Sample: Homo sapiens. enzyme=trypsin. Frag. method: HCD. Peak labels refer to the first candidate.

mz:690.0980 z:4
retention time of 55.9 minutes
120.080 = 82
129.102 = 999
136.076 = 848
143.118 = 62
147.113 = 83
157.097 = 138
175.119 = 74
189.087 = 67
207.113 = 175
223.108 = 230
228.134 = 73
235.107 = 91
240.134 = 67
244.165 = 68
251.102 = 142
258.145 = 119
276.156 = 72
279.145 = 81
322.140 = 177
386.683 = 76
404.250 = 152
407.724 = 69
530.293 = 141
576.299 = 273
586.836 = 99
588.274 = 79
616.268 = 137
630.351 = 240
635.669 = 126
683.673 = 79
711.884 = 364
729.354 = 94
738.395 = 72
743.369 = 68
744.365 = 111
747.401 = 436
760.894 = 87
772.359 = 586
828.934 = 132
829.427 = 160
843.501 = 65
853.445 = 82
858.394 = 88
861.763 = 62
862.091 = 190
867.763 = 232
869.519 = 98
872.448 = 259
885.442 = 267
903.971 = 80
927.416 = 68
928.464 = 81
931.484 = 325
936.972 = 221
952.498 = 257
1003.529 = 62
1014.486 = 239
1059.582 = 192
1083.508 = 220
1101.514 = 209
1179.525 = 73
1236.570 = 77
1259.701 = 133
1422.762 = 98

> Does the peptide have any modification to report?
Yes, carbamylation on the N-terminus.

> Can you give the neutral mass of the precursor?
Subtract 1.00728 from the m/z and multiply the result by 4: 2756.363 Da.

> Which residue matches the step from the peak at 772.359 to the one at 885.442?
The observed gap, 113.083, agrees with the residue mass of leucine or isoleucine (L/I), 113.084.

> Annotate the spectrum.
y1 +K	147.113
y2 +E	276.156
y3 +K	404.250
y5 +GD	576.299
y8 +NQI	931.484
y9 +K	1059.582
y9^2	530.293
y10^2 +L	586.836
y11 +S	1259.701
y11^2	630.351
y12 +Y	1422.762
y12^2	711.884
y13^2 +A	747.401
y14^2 +Y	828.934
y15^2 +S	872.448
y16^2 +E	936.972
y21^3	829.427
y22^3 +D	867.763
b1 +(+43.01)-I	157.097
b6	772.359
b6^2	386.683
b7 +L	885.442
b8 +E	1014.486
b9 +S	1101.514
y2-18	258.145
y13-18^2	738.395
y16-17^2	928.464
b9-18	1083.508
a1	129.102
a6	744.365
internal YA-28	207.113
internal SY-28	223.108
internal YA	235.107
internal SY	251.102
internal SYA	322.140
imm Y	136.076

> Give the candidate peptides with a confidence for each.
(+43.01)-IDTRNELESYAYSLKNQIGDKEK
Conf.: 0.99

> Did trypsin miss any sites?
3: after R4, K15 and K21.

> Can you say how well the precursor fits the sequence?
+0.4 ppm, based on a calculated m/z of 690.0977.